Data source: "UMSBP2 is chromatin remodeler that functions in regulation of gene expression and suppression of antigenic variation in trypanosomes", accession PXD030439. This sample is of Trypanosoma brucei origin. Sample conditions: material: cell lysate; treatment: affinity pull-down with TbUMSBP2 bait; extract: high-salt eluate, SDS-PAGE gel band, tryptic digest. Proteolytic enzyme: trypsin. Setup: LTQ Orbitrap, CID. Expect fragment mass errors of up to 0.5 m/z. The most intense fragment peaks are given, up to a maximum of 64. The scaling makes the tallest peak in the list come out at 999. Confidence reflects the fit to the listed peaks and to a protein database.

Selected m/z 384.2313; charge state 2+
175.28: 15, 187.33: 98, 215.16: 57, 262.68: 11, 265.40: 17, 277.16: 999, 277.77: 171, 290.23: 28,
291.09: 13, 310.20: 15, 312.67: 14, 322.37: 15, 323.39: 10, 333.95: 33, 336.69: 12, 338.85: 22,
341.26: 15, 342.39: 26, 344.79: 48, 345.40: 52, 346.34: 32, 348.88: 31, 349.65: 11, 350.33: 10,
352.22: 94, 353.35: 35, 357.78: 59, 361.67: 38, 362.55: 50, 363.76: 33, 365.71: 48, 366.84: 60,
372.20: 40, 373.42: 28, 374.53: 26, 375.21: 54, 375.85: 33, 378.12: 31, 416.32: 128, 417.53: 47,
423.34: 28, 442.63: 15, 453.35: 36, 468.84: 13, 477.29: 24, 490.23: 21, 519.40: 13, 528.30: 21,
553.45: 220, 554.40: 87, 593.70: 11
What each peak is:
y3 345.40
y4 416.32
y5 553.45
y5^2+ 277.16
b2 215.16
b3 352.22
b4 423.34
a2 187.33
y5 iso1 554.40
Call: TIHAAVR (very likely)
Modified residues: none | Formula: C33H58N12O9 | Mass error: +4.0 ppm | Share of listed intensity explained: 58% | Protein match: Pyruvate, phosphate dikinase (Tb11.02.4150, Q385E1) | Location: 370-376 | Order taken from the database: T1-I2, A5-R7